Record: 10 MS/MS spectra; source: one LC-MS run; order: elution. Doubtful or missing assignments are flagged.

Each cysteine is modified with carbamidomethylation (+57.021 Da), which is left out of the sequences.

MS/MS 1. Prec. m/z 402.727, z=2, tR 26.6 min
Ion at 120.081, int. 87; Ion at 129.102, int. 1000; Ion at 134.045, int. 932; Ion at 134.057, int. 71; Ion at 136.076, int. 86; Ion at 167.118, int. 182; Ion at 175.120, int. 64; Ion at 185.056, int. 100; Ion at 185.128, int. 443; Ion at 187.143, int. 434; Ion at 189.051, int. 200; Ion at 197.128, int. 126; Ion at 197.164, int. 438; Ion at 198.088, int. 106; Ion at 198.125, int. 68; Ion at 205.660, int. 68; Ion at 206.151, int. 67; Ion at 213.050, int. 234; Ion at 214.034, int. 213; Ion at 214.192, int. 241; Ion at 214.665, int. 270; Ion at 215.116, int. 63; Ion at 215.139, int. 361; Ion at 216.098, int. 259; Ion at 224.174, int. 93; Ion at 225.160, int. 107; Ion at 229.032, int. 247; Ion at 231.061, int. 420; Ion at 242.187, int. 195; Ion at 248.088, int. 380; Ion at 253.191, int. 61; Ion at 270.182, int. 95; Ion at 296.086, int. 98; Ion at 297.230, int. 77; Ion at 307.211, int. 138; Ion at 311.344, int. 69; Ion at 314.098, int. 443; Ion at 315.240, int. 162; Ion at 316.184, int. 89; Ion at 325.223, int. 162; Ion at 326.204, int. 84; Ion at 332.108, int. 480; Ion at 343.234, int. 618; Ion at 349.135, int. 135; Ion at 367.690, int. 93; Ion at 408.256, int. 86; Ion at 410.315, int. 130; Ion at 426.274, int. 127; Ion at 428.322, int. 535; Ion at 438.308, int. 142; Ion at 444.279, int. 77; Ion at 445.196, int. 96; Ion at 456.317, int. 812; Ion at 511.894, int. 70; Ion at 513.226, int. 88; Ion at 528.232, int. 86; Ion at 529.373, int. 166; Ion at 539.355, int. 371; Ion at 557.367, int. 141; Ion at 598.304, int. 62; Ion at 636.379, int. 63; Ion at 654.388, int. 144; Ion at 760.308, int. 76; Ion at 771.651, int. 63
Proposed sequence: KITITND (prob. 95%)
Mods: none
Bond coverage: 5 of 6
Measured neutral mass: 803.439 Da
Annotation: {"134.045": "y1", "456.317": "b4", "343.234": "b3", "428.322": "a4", "332.108": "y3-NH3", "187.143": "int. IT-CO", "231.061": "y2-NH3", "248.088": "y2", "539.355": "b5-H2O", "215.139": "int. IT", "216.098": "int. TN", "214.192": "a2", "242.187": "b2", "529.373": "a5", "315.240": "a3", "325.223": "b3-H2O", "654.388": "b6-NH3", "438.308": "b4-H2O", "557.367": "b5", "349.135": "y3", "197.128": "int. IT-H2O", "225.160": "b2-NH3", "198.088": "int. TN-H2O", "445.196": "y4-NH3", "270.182": "b5-H2O²⁺", "224.174": "b2-H2O", "316.184": "int. TIT", "326.204": "b3-NH3"}

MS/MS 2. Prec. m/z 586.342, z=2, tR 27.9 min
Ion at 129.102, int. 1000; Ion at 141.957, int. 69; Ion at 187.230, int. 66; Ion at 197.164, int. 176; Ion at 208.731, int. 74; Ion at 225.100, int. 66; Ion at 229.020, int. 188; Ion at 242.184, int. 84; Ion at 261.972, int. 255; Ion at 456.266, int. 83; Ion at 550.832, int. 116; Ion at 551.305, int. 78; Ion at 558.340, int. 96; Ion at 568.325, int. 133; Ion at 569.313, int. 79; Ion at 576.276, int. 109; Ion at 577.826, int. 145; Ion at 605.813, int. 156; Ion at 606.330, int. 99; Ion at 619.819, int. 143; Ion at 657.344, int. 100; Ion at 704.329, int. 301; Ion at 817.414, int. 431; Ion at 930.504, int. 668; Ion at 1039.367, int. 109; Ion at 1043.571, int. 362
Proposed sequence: KLLLQQRSDA (prob. 99%)
Mods: none
Bond coverage: 5 of 9
Measured neutral mass: 1170.669 Da
Annotation: {"930.504": "y8", "817.414": "y7", "1043.571": "y9", "704.329": "y6", "577.826": "p-NH3²⁺", "576.276": "y5", "242.184": "b2"}

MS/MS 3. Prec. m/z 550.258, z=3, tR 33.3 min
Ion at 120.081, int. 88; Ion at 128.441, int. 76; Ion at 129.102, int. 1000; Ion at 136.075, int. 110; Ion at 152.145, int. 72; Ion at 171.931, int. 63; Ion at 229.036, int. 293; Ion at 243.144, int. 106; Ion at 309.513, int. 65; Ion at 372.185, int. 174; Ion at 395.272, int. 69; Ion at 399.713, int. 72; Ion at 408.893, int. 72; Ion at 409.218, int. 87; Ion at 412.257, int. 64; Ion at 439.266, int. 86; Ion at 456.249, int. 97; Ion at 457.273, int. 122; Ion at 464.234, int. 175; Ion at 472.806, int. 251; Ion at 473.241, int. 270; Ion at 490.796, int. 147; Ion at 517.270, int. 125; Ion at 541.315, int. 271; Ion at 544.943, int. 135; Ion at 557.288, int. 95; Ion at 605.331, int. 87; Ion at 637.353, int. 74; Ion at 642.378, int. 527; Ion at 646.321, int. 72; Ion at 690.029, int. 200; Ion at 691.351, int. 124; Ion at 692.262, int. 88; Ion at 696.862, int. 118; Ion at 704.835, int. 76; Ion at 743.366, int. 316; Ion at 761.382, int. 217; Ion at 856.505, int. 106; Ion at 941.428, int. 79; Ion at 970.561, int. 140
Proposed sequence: unassigned
Measured neutral mass: 1647.752 Da

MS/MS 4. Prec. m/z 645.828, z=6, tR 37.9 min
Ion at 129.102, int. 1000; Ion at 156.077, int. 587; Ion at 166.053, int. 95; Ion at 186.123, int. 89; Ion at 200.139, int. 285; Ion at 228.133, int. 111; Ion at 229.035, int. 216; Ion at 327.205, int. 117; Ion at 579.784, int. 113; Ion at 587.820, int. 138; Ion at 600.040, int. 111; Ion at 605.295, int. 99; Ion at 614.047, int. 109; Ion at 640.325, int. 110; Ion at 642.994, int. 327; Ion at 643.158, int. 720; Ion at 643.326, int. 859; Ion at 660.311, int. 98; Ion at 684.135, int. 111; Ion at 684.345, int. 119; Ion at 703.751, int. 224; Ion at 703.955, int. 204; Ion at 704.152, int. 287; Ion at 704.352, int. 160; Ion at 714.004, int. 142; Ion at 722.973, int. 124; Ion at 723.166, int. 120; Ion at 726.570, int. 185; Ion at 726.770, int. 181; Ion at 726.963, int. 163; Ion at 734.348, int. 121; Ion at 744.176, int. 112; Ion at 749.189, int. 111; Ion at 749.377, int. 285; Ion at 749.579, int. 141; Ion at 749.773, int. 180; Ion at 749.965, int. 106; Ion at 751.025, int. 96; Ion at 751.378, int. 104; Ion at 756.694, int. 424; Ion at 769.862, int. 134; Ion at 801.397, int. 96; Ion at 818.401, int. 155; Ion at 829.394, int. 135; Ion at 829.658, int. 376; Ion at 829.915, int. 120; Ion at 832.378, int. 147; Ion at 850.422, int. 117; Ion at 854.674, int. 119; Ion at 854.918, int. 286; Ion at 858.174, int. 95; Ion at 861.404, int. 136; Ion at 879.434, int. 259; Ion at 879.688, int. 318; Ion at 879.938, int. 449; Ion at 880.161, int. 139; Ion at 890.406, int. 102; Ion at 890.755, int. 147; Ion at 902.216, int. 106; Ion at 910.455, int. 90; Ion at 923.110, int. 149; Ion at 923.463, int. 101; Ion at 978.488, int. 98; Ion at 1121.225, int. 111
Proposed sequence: not identified
Measured neutral mass: 3868.924 Da

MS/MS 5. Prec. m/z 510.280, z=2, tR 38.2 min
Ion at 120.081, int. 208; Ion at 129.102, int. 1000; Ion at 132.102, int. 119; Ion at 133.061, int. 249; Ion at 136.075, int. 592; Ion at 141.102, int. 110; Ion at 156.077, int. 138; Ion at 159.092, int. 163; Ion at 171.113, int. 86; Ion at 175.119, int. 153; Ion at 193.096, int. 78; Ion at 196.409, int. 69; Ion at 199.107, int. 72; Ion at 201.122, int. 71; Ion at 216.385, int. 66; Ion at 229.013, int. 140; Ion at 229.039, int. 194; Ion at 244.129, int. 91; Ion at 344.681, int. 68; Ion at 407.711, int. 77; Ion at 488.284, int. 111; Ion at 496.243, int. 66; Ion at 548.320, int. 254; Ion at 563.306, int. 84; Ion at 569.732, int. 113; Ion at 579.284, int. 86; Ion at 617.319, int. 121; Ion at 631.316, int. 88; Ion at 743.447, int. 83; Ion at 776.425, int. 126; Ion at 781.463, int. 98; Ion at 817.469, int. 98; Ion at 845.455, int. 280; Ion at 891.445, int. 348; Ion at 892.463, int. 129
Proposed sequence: KDEVPYLR (prob. 85%)
Mods: none
Bond coverage: 4 of 7
Measured neutral mass: 1018.545 Da
Annotation: {"136.075": "Imm-Y", "891.445": "y7", "845.455": "b7", "548.320": "y4", "175.119": "y1", "776.425": "y6", "244.129": "b2"}

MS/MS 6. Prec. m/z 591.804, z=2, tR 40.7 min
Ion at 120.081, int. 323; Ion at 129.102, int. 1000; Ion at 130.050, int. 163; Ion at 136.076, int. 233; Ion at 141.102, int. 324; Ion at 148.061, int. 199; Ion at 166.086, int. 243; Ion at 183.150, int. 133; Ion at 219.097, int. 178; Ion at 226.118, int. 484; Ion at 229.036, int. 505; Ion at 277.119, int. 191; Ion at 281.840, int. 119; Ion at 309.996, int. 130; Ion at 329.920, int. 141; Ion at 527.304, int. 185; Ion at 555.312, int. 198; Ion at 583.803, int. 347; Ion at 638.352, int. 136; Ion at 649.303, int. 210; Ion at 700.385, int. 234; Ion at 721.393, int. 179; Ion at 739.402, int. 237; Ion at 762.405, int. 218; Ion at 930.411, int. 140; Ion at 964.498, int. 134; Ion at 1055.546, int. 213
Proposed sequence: KSPELPSPQAE (prob. 90%)
Mods: none
Bond coverage: 4 of 10
Measured neutral mass: 1181.593 Da
Annotation: {"739.402": "b7", "148.061": "y1", "555.312": "b5", "721.393": "b7-H2O", "219.097": "y2", "130.050": "y1-H2O", "964.498": "b9"}

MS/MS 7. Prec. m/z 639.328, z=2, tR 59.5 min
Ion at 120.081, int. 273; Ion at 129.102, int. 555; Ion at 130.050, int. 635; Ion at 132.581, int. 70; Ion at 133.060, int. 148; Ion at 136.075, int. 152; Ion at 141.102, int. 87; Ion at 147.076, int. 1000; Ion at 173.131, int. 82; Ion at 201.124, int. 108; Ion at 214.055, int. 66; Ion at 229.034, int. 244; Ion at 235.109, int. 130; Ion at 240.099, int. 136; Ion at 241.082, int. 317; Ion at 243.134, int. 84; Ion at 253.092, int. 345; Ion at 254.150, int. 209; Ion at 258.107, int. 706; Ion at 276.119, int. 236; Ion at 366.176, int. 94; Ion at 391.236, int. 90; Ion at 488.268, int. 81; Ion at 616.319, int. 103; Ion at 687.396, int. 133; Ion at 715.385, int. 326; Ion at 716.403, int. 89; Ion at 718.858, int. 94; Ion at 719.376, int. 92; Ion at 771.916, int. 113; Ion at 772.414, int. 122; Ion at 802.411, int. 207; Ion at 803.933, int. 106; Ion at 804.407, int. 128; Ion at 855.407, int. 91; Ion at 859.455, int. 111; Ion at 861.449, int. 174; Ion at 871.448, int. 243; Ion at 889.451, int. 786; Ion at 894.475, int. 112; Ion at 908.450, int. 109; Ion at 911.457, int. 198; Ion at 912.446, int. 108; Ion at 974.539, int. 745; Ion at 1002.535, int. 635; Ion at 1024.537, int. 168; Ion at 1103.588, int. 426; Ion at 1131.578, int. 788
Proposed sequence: SSWRVVSSIEQ (prob. 90%)
Mods: none
Bond coverage: 6 of 10
Measured neutral mass: 1276.641 Da
Annotation: {"147.076": "y1", "1131.578": "b10", "889.451": "b8", "974.539": "a9", "258.107": "y2-H2O", "130.050": "y1-NH3", "1002.535": "b9", "1103.588": "y9", "715.385": "b6", "871.448": "b8-H2O", "276.119": "y2", "687.396": "a6", "201.124": "int. SI", "616.319": "b5", "243.134": "int. IE"}

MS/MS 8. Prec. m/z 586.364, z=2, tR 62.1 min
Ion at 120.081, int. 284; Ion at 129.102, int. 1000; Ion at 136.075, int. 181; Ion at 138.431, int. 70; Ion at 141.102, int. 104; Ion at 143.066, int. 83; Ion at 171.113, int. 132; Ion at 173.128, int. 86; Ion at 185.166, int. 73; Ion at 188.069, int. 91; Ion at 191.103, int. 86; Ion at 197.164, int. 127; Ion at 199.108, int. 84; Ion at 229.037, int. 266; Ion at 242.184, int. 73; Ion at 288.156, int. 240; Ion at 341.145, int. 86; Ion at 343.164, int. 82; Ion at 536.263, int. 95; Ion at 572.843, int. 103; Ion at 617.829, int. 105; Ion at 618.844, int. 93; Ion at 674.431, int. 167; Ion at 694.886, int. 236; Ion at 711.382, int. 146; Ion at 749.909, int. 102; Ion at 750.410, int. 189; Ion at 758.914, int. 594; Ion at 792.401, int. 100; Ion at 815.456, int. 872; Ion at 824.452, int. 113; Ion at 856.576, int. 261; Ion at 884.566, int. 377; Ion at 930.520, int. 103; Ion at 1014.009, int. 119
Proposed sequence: KRIYIPLPTA (prob. 80%)
Measured neutral mass: 1170.713 Da
Annotation: {"884.566": "b7", "856.576": "a7", "288.156": "y3", "136.075": "Imm-Y", "674.431": "b5", "191.103": "y2"}

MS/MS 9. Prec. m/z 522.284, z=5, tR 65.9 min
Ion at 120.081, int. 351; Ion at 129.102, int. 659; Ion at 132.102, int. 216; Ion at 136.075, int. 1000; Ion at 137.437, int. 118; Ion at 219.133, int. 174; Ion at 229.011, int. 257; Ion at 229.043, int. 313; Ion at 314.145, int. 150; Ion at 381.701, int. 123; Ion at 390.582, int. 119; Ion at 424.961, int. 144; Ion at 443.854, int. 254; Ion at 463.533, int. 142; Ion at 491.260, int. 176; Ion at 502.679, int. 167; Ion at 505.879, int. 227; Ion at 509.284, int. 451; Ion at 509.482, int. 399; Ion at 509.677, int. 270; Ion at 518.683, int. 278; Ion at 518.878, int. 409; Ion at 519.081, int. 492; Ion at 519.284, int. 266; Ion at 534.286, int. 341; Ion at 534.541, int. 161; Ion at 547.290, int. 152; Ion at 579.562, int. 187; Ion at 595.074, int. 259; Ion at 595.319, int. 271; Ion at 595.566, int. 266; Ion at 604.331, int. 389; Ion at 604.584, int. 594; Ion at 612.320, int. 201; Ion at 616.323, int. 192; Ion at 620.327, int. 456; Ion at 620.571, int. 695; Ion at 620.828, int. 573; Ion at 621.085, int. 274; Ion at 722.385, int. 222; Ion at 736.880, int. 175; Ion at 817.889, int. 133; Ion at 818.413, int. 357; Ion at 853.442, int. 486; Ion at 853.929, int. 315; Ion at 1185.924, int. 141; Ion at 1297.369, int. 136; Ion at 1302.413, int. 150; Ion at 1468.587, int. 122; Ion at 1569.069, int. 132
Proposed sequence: no reliable match
Measured neutral mass: 2606.384 Da

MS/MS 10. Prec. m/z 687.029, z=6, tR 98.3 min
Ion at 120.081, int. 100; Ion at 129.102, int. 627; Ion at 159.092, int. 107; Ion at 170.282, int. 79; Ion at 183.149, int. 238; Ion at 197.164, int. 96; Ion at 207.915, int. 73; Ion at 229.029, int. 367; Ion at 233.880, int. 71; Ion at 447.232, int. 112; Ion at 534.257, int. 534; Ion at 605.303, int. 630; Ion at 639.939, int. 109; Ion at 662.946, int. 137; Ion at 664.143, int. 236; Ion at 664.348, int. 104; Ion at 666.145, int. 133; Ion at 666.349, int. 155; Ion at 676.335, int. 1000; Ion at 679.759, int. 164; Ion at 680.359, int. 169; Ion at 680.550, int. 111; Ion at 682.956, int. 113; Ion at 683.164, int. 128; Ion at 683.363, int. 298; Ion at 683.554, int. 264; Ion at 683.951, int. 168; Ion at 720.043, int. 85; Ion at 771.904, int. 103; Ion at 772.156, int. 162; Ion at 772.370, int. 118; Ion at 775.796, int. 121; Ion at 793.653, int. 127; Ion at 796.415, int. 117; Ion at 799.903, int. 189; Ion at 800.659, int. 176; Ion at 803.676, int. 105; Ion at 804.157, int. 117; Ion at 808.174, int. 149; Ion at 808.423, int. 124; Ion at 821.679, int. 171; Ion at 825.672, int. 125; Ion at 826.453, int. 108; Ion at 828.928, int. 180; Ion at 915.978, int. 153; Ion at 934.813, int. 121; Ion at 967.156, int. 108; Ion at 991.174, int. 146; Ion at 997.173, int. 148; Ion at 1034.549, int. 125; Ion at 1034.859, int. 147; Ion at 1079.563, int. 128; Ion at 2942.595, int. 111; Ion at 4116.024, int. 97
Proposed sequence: no peptide assigned
Measured neutral mass: 4116.130 Da

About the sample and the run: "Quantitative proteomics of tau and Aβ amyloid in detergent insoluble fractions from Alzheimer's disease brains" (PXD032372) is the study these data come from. Sample species: Homo sapiens. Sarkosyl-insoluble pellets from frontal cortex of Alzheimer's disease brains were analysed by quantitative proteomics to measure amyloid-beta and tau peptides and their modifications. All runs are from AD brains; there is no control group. Experimental condition: material: frontal cortex; clinical group: Alzheimer's disease. Peptides were generated by digestion with Lys-N. Instrument = Orbitrap Eclipse; fragmentation = HCD.